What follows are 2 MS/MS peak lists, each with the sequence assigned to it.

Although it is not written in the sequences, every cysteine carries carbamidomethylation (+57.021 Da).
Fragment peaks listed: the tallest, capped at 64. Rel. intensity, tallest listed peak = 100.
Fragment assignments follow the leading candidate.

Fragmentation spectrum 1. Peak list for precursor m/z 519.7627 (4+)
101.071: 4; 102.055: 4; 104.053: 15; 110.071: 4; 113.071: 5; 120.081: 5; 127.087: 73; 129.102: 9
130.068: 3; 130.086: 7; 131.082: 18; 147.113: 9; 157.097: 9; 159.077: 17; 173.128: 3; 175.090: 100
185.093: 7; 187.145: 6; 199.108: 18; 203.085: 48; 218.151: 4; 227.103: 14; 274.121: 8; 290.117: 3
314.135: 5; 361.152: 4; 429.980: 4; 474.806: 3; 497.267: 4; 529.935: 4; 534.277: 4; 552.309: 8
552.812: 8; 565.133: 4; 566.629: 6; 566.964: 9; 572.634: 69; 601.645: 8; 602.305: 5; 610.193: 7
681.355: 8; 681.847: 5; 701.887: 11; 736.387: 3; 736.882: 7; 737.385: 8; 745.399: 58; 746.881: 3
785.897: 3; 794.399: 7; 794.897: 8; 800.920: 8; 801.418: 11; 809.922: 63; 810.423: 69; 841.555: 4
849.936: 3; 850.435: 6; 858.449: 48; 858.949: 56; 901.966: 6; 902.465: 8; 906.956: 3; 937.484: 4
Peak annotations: y1 +K (147.113) | y8^2 (552.309) | y11^2 +GLE (701.887) | y12^2 +S (745.399) | y12^3 (497.267) | y13^2 +E (809.922) | y14^2 +P (858.449) | y14^3 (572.634) | y15^2 +S (901.966) | y15^3 (601.645) | y16^2 +A (937.484) | b2 +AM (203.085) | b3 +A (274.121) | b4 +S (361.152) | y1-H2O (129.102) | y1-NH3 (130.086) | y12-H2O^2 (736.387) | y12-NH3^2 (736.882) | y13-H2O^2 (800.920) | y14-NH3^2 (849.936) | a2 (175.090) | int AS-CO (131.082) | int SP-CO (157.097) | int AS (159.077) | int SP (185.093) | int PE-CO (199.108) | int PE (227.103) | int MAS (290.117) | int SPE (314.135) | Imm-E (102.055) | Imm-M (104.053) | y8^2+i (552.812) | y12-NH3^2+i (737.385) | y13-H2O^2+i (801.418) | y13^2+i (810.423) | y14-NH3^2+i (850.435) | y14^2+i (858.949) | y15^2+i (902.465)
Match: AMASPESGLEVRDRMWLK (prob. 0.90)
Modified residues: none; Calculated mass: 2075.0292 Da; From protein: Segment polarity protein dishevelled homolog DVL-3 (DVL3, Q92997)

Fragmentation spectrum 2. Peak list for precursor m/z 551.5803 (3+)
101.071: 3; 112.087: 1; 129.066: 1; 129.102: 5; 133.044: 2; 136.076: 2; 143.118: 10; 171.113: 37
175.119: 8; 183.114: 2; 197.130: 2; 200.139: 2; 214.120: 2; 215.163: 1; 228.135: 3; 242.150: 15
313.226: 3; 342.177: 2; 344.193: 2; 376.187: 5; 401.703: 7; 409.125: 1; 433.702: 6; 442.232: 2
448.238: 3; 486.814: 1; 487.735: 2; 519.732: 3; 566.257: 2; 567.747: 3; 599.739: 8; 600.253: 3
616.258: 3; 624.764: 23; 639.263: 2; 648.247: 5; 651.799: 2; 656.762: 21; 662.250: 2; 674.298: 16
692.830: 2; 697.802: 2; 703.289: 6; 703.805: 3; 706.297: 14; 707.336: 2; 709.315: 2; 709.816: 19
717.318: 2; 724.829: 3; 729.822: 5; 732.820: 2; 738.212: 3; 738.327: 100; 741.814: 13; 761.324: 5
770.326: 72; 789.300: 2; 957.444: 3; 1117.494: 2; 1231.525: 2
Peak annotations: y1 +R (175.119) | y3 +LC (448.238) | y5^2 +RM(ox) (376.187) | y6^2 +D (433.702) | y9^2 +CGD (599.739) | y10^2 +N (656.762) | y11^2 +V (706.297) | y12^2 +A (741.814) | y13^2 +G (770.326) | b2 +IG (171.113) | b3 +A (242.150) | y6-CH4SO^2 (401.703) | y9-CH4SO^2 (567.747) | y10-CH4SO^2 (624.764) | y10-NH3^2 (648.247) | y11-CH4SO^2 (674.298) | y12-CH4SO^2 (709.816) | y13-CH4SO^2 (738.327) | y13-H2O^2 (761.324) | a2 (143.118) | int GA-CO (101.071) | int GA (129.066) | int VN (214.120) | int GAV (228.135) | int GAVN (342.177) | Imm-R-NH3 (112.087) | Imm-C(cam) (133.044)
Match: IGAVNCGDDRM(ox)LCR (prob. 0.99)
Modified residues: oxidation on M11; Calculated mass: 1651.7229 Da; From protein: DnaJ homolog subfamily C member 10 (DNAJC10, Q8IXB1)

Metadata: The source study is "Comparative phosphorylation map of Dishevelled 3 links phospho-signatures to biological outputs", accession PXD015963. The specimen is from Homo sapiens. Experimental condition: strain: HEK293T; material: cells, anti-FLAG immunoprecipitate (DVL3 gel band); genotype: FLAG-DVL3 overexpression; treatment: CK2α co-expression; extract: unenriched digest. The sample was digested using trypsin. Fragmentation by HCD; spectra measured on LTQ Orbitrap Elite.